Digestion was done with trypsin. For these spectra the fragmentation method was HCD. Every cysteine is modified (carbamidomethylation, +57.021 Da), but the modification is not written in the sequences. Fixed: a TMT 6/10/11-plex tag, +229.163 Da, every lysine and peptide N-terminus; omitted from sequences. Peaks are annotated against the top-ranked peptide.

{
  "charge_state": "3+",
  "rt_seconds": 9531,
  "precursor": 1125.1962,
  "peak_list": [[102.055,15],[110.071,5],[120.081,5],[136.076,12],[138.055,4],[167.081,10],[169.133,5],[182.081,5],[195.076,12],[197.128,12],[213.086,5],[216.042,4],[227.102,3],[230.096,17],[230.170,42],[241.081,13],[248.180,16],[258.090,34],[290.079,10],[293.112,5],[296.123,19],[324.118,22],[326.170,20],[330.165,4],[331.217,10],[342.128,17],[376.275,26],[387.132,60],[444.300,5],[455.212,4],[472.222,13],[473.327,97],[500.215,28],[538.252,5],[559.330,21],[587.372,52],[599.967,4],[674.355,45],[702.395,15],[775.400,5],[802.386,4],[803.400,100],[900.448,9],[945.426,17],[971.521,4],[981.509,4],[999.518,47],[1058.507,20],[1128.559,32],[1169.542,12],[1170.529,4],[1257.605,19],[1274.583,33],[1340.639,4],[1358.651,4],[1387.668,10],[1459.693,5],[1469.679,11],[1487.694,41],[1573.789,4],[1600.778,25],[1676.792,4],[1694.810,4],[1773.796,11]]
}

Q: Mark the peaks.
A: 376.275 = y1; 473.327 = y2; 587.372 = y3; 702.395 = y4; 945.426 = y5; 1058.507 = y6; 1274.583 = y8; 1387.668 = y9; 1773.796 = y12; 331.217 = b1; 444.300 = b2; 559.330 = b3; 674.355 = b4; 803.400 = b5; 900.448 = b6; 999.518 = b7; 1128.559 = b8; 1257.605 = b9; 1358.651 = b10; 1487.694 = b11; 1600.778 = b12; 1169.542 = y7-18; 1170.529 = y7-17; 981.509 = b7-18; 1340.639 = b10-18; 1469.679 = b11-18; 775.400 = a5; 971.521 = a7; 1459.693 = a11; 169.133 = PV-28 internal; 197.128 = PV internal; 227.102 = EP internal; 230.096 = PC-28 internal; 258.090 = PC internal; 290.079 = CE internal; 324.118 = DEP-18 internal; 326.170 = EPV internal; 330.165 = EIS internal; 342.128 = DEP internal; 387.132 = PCE internal; 455.212 = EPVE internal; 500.215 = EIPC internal; 102.055 = imm(E); 136.076 = imm(Y); 216.042 = imm(Y(ph)); 230.170 = whole tag

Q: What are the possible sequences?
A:
* TIDDEPVEETEIPCEISELY[+79.9663]DNPK (0.99)

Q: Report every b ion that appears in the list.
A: b1, b2, b3, b4, b5, b6, b7, b8, b9, b10, b11 and b12.

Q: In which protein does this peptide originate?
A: Opalin (Opalin, Q7M750), residues 59 to 82.

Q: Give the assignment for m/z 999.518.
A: Ion: b7. m/z: 999.518. Corresponds to the first 7 residues (TIDDEPV), charge 1+.

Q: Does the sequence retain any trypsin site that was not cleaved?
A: None.